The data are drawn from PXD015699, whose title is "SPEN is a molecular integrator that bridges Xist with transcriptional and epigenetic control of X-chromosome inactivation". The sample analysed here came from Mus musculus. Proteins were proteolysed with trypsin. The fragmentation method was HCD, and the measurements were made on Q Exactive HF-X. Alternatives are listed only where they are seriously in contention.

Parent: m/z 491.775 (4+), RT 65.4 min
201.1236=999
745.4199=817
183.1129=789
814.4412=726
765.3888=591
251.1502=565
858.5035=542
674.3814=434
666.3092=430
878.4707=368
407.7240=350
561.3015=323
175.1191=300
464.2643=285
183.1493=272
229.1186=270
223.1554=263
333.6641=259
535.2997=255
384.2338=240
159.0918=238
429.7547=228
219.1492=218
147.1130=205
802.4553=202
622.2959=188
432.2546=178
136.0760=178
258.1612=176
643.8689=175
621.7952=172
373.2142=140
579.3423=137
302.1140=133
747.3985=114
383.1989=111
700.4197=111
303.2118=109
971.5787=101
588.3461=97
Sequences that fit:
1) EVPRAPEDVILALEERK - 98%
PTMs: none; Formula: C86H146N24O28; Share of listed intensity explained: 40%; Protein match: RNA N(6)-adenosine-methyltransferase METTL16 (Mettl16, Q9CQG2); Taxon: Mus musculus; Neutral mass: 1963.071 Da
Fragment assignments: 201.12 a2 | 745.42 y6 | 858.50 y7 | 674.38 y5 | 561.30 y4 | 464.26 b4-H2O | 229.12 b2 | 535.30 b5-H2O | 429.75 y7 2+ | 147.11 y1 | 432.25 y3 | 373.21 y6 2+ | 303.21 y2 | 971.58 y8